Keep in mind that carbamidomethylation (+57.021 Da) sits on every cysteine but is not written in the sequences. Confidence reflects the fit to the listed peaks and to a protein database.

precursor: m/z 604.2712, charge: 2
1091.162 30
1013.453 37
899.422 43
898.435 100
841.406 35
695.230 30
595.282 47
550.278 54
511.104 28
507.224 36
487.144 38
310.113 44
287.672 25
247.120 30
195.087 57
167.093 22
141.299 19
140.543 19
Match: GHDGPGHGGGGHR(+10.01) - 85%
PTMs: a heavy SILAC label on R13
Theoretical neutral mass: 1206.5266 Da
Error: +1.0 ppm
Backbone bonds with an ion: 4 of 12
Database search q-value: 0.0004
Organism: Homo sapiens
Measured neutral mass: 1206.528 Da
Fragment matches:
1091.162 30 ?
1013.453 37 y11
899.422 43 ?
898.435 100 y10
841.406 35 y9
695.230 30 ?
595.282 47 ?
550.278 54 y6
511.104 28 ?
507.224 36 y11^2
487.144 38 ?
310.113 44 b3
287.672 25 ?
247.120 30 ?
195.087 57 b2
167.093 22 a2
141.299 19 ?
140.543 19 ?

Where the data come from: The specimen is from Homo sapiens. Conditions of this sample: strain: HEK293T; material: cells; extract: FLAG pull-down of PP7-tagged RNA. Digestion: trypsin. Tandem mass spectra were obtained on Orbitrap Fusion by means of HCD fragmentation.